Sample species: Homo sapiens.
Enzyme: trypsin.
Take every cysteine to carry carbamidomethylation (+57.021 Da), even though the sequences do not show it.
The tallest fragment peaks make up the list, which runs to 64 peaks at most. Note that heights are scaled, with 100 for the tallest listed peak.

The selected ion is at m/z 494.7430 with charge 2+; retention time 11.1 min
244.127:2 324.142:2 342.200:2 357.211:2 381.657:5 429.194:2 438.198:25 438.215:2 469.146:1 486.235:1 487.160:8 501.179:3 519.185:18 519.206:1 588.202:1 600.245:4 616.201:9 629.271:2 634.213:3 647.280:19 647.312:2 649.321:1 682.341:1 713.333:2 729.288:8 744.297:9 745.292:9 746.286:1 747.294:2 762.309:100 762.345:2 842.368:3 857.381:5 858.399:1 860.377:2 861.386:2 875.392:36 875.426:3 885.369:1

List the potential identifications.
IIDKY(ph)EK (confidence 0.99)

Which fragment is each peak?
324.142 (y4(2+)), 342.200 (b3), 357.211 (internal-IDK), 381.657 (y5(2+)), 429.194 (y6-H2O(2+)), 438.198 (y6(2+)), 487.160 (internal-DKY(ph)), 501.179 (y3-H2O), 519.185 (y3), 600.245 (internal-IDKY(ph)), 616.201 (internal-DKY(ph)E), 629.271 (y4-H2O), 647.280 (y4), 713.333 (b5), 744.297 (y5-H2O), 762.309 (y5), 842.368 (b6), 857.381 (y6-H2O), 875.392 (y6)

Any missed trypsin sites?
Yes, 1; the enzyme did not cut after K4.